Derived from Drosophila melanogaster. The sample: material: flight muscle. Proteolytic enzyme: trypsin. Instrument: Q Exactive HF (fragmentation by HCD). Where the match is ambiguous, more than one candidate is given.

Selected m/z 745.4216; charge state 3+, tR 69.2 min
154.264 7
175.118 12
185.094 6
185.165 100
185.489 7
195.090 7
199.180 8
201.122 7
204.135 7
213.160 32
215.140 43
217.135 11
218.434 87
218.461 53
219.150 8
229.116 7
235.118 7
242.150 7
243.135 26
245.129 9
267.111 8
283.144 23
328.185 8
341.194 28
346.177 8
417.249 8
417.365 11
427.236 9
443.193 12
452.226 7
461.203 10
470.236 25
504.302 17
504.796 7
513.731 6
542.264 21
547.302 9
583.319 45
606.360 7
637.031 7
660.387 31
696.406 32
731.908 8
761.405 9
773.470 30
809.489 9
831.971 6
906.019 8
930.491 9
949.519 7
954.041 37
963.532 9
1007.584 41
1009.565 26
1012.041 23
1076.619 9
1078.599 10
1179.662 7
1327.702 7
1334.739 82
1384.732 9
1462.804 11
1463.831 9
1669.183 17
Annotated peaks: 185.165 -> a2+; 195.090 -> HG internal; 201.122 -> TV internal; 204.135 -> y2+; 213.160 -> b2+; 215.140 -> EL-CO internal; 217.135 -> PF-CO internal; 229.116 -> ID internal; 243.135 -> EL internal; 245.129 -> PF internal; 267.111 -> EH internal; 328.185 -> b3+; 341.194 -> y3+; 346.177 -> PFT internal; 452.226 -> y4-H2O+; 461.203 -> DPFT internal; 470.236 -> y4+; 583.319 -> y5+; 696.406 -> y6+; 731.908 -> y13++; 761.405 -> b14-NH3++; 809.489 -> y7+; 831.971 -> y15++; 954.041 -> y17++; 1009.565 -> y9+; 1334.739 -> y12+; 1462.804 -> y13+
First choice: VIDPFTVKPLDAELIIEHGK
Confidence: near certain, 99%
Modified residues: none
Precursor error: +3.2 ppm
Bond coverage: 12 of 19
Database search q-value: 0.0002
Source protein: transketolase (Tkt, Q9VHN7)
Position in protein: 535-554
Stretches of unproven order: V1-I2, P4-F5, T6-V7, P9-D11, A12-E13, G19-K20